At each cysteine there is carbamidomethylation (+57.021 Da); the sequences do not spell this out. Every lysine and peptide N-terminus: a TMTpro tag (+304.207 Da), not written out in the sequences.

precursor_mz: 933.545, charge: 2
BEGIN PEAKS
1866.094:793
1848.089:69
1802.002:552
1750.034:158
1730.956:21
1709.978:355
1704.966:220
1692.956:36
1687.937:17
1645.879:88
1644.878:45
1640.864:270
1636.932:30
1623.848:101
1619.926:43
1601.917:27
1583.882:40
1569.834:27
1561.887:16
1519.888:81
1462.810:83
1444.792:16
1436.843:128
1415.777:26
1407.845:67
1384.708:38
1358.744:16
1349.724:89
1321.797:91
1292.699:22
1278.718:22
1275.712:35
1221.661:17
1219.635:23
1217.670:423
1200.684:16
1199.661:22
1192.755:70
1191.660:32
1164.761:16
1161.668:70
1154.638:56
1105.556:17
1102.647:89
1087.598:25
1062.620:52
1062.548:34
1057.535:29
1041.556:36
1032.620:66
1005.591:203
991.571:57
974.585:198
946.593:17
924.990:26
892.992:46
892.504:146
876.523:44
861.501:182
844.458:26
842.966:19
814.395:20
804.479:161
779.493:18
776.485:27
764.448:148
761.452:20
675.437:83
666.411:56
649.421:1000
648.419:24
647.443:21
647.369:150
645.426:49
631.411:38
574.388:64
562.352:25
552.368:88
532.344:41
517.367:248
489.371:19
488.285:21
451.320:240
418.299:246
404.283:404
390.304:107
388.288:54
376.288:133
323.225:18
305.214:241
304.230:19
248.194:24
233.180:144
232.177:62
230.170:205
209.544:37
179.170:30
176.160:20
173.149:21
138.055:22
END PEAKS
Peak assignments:
- 451.320: y1 +K
- 552.368: y2 +T
- 649.421: y3 +P
- 764.448: y4 +D
- 892.504: y5 +Q
- 991.571: y6 +V
- 1062.620: y7 +A
- 1191.660: y8 +E
- 1292.699: y9 +T
- 1349.724: y10 +G
- 1462.810: y11 +L
- 404.283: b1 +V
- 517.367: b2 +L
- 574.388: b3 +G
- 675.437: b4 +T
- 804.479: b5 +E
- 974.585: b7 +AV
- 1102.647: b8 +Q
- 1217.670: b9 +D
- 1415.777: b11 +PT
- 631.411: y3-H2O
- 1444.792: y11-H2O
- 1199.661: b9-H2O
- 376.288: a1
- 489.371: a2
- 647.443: a4
- 776.485: a5
- 946.593: a7
- 1866.094: precursor
- 305.214: tag ion
ID: VLGTEAVQDPTK 99%
Modifications: only the fixed ones
Theoretical neutral mass: 1865.0755 Da
Protein: U4/U6 small nuclear ribonucleoprotein Prp3 (PRPF3, A0A9F2RDL3)
Taxon: Python bivittatus
Precursor neutral mass: 1865.075 Da

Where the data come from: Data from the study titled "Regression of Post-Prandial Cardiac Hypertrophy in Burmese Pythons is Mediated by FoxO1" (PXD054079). Species: Python bivittatus. Enzymatic digestion was performed using trypsin. Spectrometer: Q Exactive HF-X. Fragment peaks have been charge-reduced to 1+ wherever their charge could be determined.